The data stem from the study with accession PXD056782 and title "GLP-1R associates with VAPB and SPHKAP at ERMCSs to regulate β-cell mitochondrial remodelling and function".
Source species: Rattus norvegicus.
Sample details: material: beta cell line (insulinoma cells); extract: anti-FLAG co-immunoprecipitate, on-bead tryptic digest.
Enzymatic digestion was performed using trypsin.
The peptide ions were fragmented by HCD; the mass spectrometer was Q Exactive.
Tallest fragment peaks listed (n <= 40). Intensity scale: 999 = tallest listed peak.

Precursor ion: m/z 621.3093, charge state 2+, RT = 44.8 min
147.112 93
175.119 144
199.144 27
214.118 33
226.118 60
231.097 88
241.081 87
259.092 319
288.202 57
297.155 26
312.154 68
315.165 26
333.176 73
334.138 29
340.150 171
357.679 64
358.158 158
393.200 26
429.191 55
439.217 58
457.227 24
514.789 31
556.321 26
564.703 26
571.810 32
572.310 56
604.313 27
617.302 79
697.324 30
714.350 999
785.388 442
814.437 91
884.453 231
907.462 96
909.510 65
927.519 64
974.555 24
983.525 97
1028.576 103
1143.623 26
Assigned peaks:
y1 +R 175.119
y7 617.302
y8 +P 714.350
y8++ 357.679
y9 +A 785.388
y9++ 393.200
y10 +V 884.453
y11 +V 983.525
b2 +EE 259.092
b3 +V 358.158
b4 +V 457.227
y8-NH3 697.324
b2-H2O 241.081
b3-H2O 340.150
b4-H2O 439.217
a2 231.097
VV internal 199.144
APG internal 226.118
Matches:
* EEVVAPGGAGAER	99%
Modified residues: none
Formula: C51H84N16O20
Precursor mass error: -0.6 ppm
Explained intensity: 73%
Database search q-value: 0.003
Protein's organism: Rattus norvegicus
Measured neutral mass: 1240.604 Da
Probably co-isolated: VNTLIRPDGEK, charge 2, m/z 621.35; its peaks: y1 147.112, b2 214.118, b3 315.165, y3 333.176, y7 814.437, b8 909.510, y8 927.519, y9 1028.576